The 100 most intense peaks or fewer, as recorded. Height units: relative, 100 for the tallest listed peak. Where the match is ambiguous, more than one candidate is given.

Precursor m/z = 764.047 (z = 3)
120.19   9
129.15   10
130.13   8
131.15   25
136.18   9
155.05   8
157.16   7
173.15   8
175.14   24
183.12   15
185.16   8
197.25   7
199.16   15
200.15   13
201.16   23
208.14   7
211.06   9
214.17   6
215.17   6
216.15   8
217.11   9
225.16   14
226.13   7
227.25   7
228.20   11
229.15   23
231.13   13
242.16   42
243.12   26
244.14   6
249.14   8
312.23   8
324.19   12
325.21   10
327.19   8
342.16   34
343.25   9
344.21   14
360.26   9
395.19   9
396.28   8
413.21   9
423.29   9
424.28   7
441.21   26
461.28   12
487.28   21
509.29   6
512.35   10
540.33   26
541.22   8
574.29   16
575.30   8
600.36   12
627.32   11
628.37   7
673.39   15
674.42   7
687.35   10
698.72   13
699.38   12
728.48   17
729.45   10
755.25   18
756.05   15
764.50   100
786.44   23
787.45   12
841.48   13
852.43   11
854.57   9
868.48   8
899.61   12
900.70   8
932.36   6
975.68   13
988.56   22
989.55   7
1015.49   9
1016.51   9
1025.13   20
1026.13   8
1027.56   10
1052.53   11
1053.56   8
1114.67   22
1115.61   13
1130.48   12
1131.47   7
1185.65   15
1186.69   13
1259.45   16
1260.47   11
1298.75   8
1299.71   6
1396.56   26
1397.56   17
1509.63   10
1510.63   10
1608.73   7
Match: LQVNQVVIHEDFIQSCFDR, very strong
PTMs: none; Formula: C101H156N28O31S; Calculated mass: 2289.1212 Da; Intensity explained: 26%; From protein: Ubiquitin carboxyl-terminal hydrolase 9X (USP9X, Q93008); Species: Homo sapiens; Precursor neutral mass: 2289.119 Da; Order not fixed by the main ion series: L1-Q2, N4-Q5, C16-D18
Assignments: 120.19 immonium F, 175.14 y1, 214.17 a2, 242.16 b2, 324.19 b3-17, 540.33 y4, 541.22 y4 13C, 627.32 y5, 698.72 y11^2, 755.25 y6, 854.57 y14^2, 868.48 y7, 975.68 y16^2, 1015.49 y8, 1025.13 y17^2, 1130.48 y9, 1131.47 y9 13C, 1259.45 y10, 1260.47 y10 13C, 1396.56 y11, 1397.56 y11 13C, 1509.63 y12, 1510.63 y12 13C, 1608.73 y13

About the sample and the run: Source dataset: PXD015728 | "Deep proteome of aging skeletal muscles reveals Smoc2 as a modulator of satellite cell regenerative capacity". Sample from Homo sapiens. The enzyme used for digestion was trypsin. Data acquired on Orbitrap Fusion Lumos. Low-resolution MS/MS; allow 0.5 m/z on fragment masses.